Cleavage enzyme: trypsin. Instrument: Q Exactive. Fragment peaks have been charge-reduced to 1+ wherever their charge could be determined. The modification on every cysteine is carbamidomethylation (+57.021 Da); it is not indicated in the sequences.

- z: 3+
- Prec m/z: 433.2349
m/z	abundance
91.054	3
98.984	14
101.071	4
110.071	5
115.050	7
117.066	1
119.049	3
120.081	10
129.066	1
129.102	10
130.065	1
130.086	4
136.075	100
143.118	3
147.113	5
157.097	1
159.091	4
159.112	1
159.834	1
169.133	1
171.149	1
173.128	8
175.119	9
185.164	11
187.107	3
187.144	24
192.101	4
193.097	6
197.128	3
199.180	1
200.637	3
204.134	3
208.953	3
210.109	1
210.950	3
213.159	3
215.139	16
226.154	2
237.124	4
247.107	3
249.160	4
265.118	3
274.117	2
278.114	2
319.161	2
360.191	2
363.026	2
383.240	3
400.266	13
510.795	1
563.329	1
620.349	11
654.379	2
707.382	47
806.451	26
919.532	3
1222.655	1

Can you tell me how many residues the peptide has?
Residue count: 12.

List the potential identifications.
GGYTLVSGYPKR
Est. probability: 99%
Close rivals: none

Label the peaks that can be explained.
{"115.050": "b2", "136.075": "Imm-Y", "159.112": "internal VS-CO", "175.119": "y1", "185.164": "internal LV-CO", "187.107": "internal VS", "187.144": "internal TL-CO", "197.128": "internal TL-H2O", "200.637": "y3^2+", "213.159": "internal LV", "215.139": "internal TL", "226.154": "internal PK", "237.124": "internal YT-CO", "247.107": "internal YT-H2O", "265.118": "internal YT", "278.114": "b3", "383.240": "y3-NH3", "400.266": "y3", "510.795": "y9^2+", "563.329": "y4", "620.349": "y5", "707.382": "y6", "806.451": "y7", "919.532": "y8", "1222.655": "y11-H2O"}

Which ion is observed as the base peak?
At m/z 136.075 the ion is Imm-Y, which denotes the immonium ion of tyrosine.

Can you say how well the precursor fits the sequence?
Theoretical m/z 433.2348; mass error +0.2 ppm.

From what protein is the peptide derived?
Hemopexin (HPX, P02790), residues 333 to 344.

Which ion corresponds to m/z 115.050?
The identity of the m/z 115.050 peak is b2: the first 2 residues (GG), charge 1+.